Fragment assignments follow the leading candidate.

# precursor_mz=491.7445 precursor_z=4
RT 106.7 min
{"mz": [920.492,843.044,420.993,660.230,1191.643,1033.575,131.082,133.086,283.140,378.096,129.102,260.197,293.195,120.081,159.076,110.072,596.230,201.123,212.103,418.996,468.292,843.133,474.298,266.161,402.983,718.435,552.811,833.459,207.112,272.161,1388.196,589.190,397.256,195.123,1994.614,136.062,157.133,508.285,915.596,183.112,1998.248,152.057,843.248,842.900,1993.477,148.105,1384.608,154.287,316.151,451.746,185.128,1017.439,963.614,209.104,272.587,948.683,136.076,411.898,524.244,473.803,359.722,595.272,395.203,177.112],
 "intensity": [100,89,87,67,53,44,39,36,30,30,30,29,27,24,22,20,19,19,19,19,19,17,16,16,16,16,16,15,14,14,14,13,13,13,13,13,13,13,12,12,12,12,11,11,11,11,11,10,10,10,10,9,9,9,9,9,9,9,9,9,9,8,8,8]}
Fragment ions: 260.197: y_2 | 397.256: y_3 | 468.292: y_4 | 718.435: y_6 | 359.722: y_6²⁺ | 833.459: y_7 | 920.492: y_8 | 1033.575: y_9 | 552.811: y_10²⁺ | 1191.643: y_11 | 378.096: b_3 | 589.190: b_5 | 660.230: b_6 | 451.746: y_8-H2O²⁺ | 508.285: y_9-H2O²⁺ | 596.230: b_6-CH4SO | 272.161: int(ALS) | 283.140: int(PNA) | 316.151: int(LSD) | 110.072: immonium H
Ranking:
* DDM[Oxidation]PNALSALSDLHAHKL (firm, 99%)
Molecular formula: C83H134N24O29S; Precursor error: +1.0 ppm; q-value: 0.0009; From protein: Hemoglobin subunit alpha (HBA1, P69905); Position in protein: 75-92; Protein's organism: Homo sapiens; Observed mass: 1962.949 Da; Stretches of unproven order: D1-M3, P4-N5, L13-H14, K17-L18

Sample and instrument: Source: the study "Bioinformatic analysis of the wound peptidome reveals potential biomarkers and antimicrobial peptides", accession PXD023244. This sample is of Homo sapiens origin. The study characterizes the low molecular weight peptidome of human wound fluids (sterile acute drainage fluid after mastectomy, and dressing fluid from non-infected and infected facial skin graft wounds) to find biomarkers and antimicrobial peptides. The sample: material: wound fluid; method: Q Exactive HF-X, label free, data-dependent acquisition. Digestion enzyme: none used.